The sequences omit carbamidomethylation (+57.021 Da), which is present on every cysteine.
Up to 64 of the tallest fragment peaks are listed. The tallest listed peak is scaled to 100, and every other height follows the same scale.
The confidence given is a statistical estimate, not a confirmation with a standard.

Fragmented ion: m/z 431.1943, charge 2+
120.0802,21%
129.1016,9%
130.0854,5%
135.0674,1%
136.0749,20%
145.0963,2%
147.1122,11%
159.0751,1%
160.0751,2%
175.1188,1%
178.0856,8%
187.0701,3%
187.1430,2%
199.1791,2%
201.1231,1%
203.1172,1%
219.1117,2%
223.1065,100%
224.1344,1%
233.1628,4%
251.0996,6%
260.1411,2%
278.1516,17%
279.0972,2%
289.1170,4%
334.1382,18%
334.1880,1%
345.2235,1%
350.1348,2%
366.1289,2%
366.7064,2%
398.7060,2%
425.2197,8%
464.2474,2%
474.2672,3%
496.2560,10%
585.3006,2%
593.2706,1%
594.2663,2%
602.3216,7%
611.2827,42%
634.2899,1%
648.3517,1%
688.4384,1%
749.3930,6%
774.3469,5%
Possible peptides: {"SYDAFMK": "99%"}
Modified residues: none
Elemental formula: C39H56N8O12S
Monoisotopic mass: 860.3738 Da
Share of listed intensity explained: 83%
Backbone bonds with an ion: 6 of 6
Source protein: Actin-related protein 4 (swsn-6, Q9N4N4)
Taxon: Caenorhabditis elegans
Order taken from the database: none
Identified fragments: 120.0802: imm(F); 129.1016: y(1)-H2O; 130.0854: y(1)-NH3; 136.0749: imm(Y); 147.1122: y(1); 159.0751: int. DA-CO; 187.0701: int. DA; 219.1117: int. AF; 223.1065: a(2); 251.0996: b(2); 260.1411: y(2)-H2O; 278.1516: y(2); 279.0972: int. YD; 334.1382: int. DAF; 350.1348: int. YDA; 366.1289: b(3); 425.2197: y(3); 496.2560: y(4); 593.2706: y(5)-H2O; 611.2827: y(5); 774.3469: y(6)

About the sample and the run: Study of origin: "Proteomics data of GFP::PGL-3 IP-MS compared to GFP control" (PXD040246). The sample was prepared from Caenorhabditis elegans. Conditions of this sample: material: embryos; treatment: heat stress (26 °C); extract: GFP-Trap immunoprecipitation. Enzyme: trypsin. Spectra from Orbitrap Exploris 480, fragmentation method HCD.